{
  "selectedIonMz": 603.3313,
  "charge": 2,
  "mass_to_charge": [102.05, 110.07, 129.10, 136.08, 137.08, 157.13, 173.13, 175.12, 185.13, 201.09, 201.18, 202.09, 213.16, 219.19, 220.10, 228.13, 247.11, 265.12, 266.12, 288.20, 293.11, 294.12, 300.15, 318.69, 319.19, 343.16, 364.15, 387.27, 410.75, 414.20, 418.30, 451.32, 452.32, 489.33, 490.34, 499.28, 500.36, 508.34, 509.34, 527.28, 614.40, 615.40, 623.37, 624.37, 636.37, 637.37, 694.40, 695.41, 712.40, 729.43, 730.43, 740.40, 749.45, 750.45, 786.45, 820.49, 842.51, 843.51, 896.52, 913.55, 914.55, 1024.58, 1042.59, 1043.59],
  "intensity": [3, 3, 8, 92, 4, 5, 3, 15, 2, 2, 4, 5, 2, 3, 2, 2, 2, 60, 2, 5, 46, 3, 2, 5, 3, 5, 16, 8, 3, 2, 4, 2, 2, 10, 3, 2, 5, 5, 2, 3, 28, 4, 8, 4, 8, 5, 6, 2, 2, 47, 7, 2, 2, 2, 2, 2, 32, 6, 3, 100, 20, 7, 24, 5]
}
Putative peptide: unassigned

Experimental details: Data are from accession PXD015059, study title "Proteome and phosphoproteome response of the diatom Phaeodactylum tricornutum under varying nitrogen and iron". Source species: Phaeodactylum tricornutum. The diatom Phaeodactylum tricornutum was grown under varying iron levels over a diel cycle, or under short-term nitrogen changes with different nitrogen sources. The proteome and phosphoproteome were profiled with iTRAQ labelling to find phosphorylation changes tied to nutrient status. The mass spectrometer was LTQ Orbitrap Velos. Fragments were measured at unit resolution, so match them within 0.5 m/z.